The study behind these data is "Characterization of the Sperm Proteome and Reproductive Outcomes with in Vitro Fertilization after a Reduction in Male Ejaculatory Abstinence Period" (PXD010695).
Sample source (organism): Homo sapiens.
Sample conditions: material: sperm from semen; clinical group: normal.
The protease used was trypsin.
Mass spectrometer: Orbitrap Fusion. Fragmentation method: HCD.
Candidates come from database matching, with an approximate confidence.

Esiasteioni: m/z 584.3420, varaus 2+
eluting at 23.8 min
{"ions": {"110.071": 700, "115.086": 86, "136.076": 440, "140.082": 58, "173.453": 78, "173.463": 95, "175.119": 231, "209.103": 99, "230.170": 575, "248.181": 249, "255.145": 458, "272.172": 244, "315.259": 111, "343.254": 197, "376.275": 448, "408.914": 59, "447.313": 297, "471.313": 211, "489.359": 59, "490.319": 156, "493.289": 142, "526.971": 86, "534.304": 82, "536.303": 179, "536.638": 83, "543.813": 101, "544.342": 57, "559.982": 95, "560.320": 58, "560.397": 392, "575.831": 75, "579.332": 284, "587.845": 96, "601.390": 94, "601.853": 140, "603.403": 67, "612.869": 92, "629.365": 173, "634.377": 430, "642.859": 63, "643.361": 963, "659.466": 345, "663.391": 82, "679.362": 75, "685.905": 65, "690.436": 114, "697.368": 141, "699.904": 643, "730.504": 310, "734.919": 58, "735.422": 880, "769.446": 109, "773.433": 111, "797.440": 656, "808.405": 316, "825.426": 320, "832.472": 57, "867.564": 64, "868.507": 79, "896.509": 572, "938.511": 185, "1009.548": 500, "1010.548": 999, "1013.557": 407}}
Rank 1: [+229.1629]-LQYYVPR
Estimated probability: 0.99
Molecular formula: C53[13C]4H87N12[15N]O13; Monoisotopic mass: 1166.6651 Da; Precursor mass error: +3.7 ppm; Explained intensity: 33%; Bonds covered: 6 of 6; Measured neutral mass: 1166.669 Da; Residues whose order the peaks leave open: none
Peak assignments: 136.08 imm. Y; 175.12 y1; 230.17 cleaved tag; 255.15 y2-17; 272.17 y2; 315.26 a1; 343.25 b1; 471.31 b2; 534.30 y4; 575.83 prec-17^2; 634.38 b3; 697.37 y5; 769.45 a4; 797.44 b4; 808.41 y6-17; 825.43 y6; 896.51 b5
Likely also present: [+229.1629]-K[+229.1629]GPEDTAQLAHAVLAK[+229.1629]/4 at m/z 584.85, with 376.28 y1; 447.31 y2; 560.40 y3; 659.47 y4; 730.50 y5; 867.56 y6